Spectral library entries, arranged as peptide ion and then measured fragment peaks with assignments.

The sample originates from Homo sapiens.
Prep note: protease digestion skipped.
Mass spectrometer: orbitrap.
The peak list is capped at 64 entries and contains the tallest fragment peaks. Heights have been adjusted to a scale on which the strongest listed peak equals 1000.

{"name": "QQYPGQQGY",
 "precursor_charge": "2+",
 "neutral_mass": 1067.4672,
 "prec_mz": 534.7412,
 "peaks": {"110.071": 56, "111.044": 272, "113.060": 57, "115.087": 36, "119.049": 36, "128.082": 38, "129.055": 55, "129.066": 199, "129.102": 130, "131.070": 84, "133.086": 524, "136.076": [1000, "Y immonium"], "137.060": 45, "141.066": 38, "146.092": 97, "151.097": 54, "155.070": 190, "155.081": 53, "165.055": 251, "168.077": 42, "169.061": 57, "172.108": 119, "175.119": 45, "177.112": 132, "182.081": [549, "y1"], "186.087": 132, "193.097": 164, "195.123": 87, "199.097": 110, "203.081": 58, "211.119": 55, "212.103": 51, "222.087": 41, "223.071": 43, "227.028": 52, "230.114": 62, "239.103": [208, "y2"], "239.114": [219, "b2-H2O"], "239.149": 125, "243.123": 67, "257.125": [266, "b2"], "259.124": 38, "265.105": 100, "283.140": [262, "int PGQ"], "293.100": 51, "297.119": 71, "300.166": 54, "314.146": [47, "int GQQ"], "335.172": 41, "349.151": [100, "y3-H2O"], "394.172": 75, "402.177": [271, "b3-H2O"], "403.161": [101, "b3-NH3"], "411.199": [113, "int PGQQ"], "415.162": 45, "420.187": [270, "b3"], "434.167": 60, "446.204": [55, "int QYPG"], "479.189": 295, "556.251": [115, "b5-H2O"], "573.276": 44, "574.260": [116, "b5"], "684.310": [49, "b6-H2O"], "740.408": 67}}
Estimated probability: 99%

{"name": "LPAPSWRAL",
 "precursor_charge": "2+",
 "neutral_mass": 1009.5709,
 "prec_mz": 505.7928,
 "peaks": {"110.071": 44, "120.081": 101, "129.102": 226, "132.102": [144, "y1"], "136.076": 116, "141.102": 166, "166.086": 35, "167.016": 270, "169.097": 127, "173.129": 471, "182.081": 31, "183.011": 70, "183.149": [152, "a2"], "187.108": 29, "201.123": 87, "211.144": [211, "b2"], "226.155": 60, "242.150": 30, "245.186": 51, "261.113": 29, "271.079": 75, "287.074": 91, "288.106": 35, "294.181": 36, "301.035": 28, "302.085": 37, "305.132": 27, "324.228": 50, "339.239": 36, "360.068": 33, "367.234": 31, "391.128": 111, "405.090": 38, "415.209": 24, "436.293": 31, "450.271": 26, "452.324": 34, "453.082": 25, "455.324": 68, "464.127": 117, "470.109": 94, "487.136": 928, "492.122": 121, "545.319": [64, "y4"], "548.326": 42, "550.380": 31, "616.323": 31, "632.352": [238, "y5"], "632.418": 84, "638.362": 27, "639.382": 45, "655.389": 25, "661.411": 40, "681.474": 38, "729.404": [1000, "y6"], "783.416": [27, "y7-NH3"], "785.417": 25, "791.519": 64, "792.509": 27, "800.442": [319, "y7"], "882.470": 68, "897.495": [151, "y8"], "898.382": 48, "1011.629": 46}}
Estimated probability: 99%